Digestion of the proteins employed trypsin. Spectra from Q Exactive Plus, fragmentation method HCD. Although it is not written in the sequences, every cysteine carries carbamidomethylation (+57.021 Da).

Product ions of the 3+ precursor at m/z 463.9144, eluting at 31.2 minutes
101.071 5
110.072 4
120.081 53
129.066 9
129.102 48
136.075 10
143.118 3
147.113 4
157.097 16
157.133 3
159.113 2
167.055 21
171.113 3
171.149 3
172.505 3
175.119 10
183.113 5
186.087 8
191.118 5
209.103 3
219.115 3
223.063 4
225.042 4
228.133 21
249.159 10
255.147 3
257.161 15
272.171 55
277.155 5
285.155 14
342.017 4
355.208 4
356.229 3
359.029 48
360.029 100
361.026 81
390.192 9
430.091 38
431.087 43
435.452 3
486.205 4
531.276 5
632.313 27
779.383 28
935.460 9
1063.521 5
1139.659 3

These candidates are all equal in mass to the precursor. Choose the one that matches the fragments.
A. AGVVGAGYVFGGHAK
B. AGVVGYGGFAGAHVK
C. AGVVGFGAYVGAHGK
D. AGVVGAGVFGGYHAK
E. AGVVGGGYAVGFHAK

Select D (AGVVGAGVFGGYHAK). Matching the b and y ions to the spectrum gives 6 for A, 4 for B, 4 for C, 9 for D and 5 for E.

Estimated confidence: 99%
Fragment matches: 101.071 a2 | 110.072 imm(H) | 120.081 imm(F) | 129.066 b2 | 129.102 y1-H2O | 136.075 imm(Y) | 147.113 y1 | 186.087 internal GAG | 228.133 b3 | 285.155 internal VGAG | 355.208 y3 | 390.192 y7^2 | 632.313 y6 | 779.383 y7 | 935.460 y9 | 1063.521 y11